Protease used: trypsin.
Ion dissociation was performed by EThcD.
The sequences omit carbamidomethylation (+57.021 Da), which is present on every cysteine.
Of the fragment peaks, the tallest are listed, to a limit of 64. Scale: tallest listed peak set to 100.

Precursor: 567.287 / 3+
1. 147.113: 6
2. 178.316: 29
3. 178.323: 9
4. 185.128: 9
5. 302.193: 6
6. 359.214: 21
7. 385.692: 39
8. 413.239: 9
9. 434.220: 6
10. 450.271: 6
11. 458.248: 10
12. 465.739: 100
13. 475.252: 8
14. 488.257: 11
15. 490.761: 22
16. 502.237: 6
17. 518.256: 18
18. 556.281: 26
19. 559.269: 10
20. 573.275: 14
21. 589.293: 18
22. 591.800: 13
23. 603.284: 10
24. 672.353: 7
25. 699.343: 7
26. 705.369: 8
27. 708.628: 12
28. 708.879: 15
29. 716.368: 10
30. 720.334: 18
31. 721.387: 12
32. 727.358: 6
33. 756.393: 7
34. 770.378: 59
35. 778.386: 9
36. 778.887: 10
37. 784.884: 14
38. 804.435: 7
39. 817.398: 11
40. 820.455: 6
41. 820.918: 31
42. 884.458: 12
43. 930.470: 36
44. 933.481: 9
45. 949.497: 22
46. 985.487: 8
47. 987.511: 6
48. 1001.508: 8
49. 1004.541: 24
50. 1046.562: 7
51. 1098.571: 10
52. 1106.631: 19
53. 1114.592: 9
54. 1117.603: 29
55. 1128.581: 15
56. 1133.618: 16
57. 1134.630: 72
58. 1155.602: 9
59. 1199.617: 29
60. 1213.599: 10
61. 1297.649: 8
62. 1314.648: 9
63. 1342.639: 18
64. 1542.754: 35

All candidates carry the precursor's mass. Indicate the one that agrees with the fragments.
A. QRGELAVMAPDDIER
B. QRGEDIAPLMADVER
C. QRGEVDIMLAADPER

B
Matching the b, y, c and z ions to the spectrum gives 7 for A, 32 for B and 7 for C.

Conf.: near certain, 99%
Explained peaks: c2 (302.19), c3 (359.21), b7 2+ (385.69), b8 2+ (434.22), y8 2+ (465.74), c4 (488.26), b9 2+ (490.76), z4 (502.24), y4 (518.26), b10 2+ (556.28), z5 (573.28), y5 (589.29), b11 2+ (591.80), c5 (603.28), b6 (699.34), c6 (716.37), y6 (720.33), b7 (770.38), z14 2+ (778.39), z14 2+ isotope (778.89), z7 (817.40), c8 (884.46), y8 (930.47), z9 (985.49), y9 (1001.51), z10 (1098.57), y10 (1114.59), c10 (1128.58), c11 (1199.62), z11 (1213.60), c12 (1314.65), z12 (1342.64), c14 (1542.75)
Another precursor seems to contribute: ALEVEAAGFVK, charge 2, m/z 567.31; its peaks: y1 (147.11), b2 (185.13), b4 (413.24), y4 (450.27), y7 (721.39), y8 (820.46), y9 (949.50), b10 (987.51)